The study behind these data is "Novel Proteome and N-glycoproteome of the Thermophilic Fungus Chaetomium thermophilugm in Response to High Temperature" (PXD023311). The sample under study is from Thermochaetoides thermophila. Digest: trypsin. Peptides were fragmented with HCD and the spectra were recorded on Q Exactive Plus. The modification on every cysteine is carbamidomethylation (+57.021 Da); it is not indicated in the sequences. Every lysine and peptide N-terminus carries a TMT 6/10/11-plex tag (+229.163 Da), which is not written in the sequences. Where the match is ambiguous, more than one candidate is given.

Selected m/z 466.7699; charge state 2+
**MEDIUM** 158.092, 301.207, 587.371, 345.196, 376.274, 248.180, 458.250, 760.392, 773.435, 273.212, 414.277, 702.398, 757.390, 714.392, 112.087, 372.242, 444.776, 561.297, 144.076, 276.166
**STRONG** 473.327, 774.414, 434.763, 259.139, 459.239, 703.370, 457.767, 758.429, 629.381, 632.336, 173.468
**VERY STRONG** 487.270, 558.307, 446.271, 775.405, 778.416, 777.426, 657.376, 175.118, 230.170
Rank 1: AADAVTR
Confidence: high
Formula: C36[13C]4H70N11[15N]O13
Theoretical neutral mass: 931.5290 Da
Intensity explained: 54%
Protein's organism: Chaetomium thermophilum
Measured neutral mass: 931.525 Da
Stretches of unproven order: none
Peak assignments: y1+ (175.118) | y2+ (276.166) | y4+ (446.271) | y5+ (561.297) | y6+ (632.336) | b1+ (301.207) | b2+ (372.242) | b3+ (487.270) | b4+ (558.307) | b5+ (657.376) | b6+ (758.429) | y1-NH3+ (158.092) | y2-NH3+ (259.139) | a1+ (273.212) | a5+ (629.381) | parent-H2O++ (457.767) | imm(R-NH3) (112.087) | cleaved tag (230.170)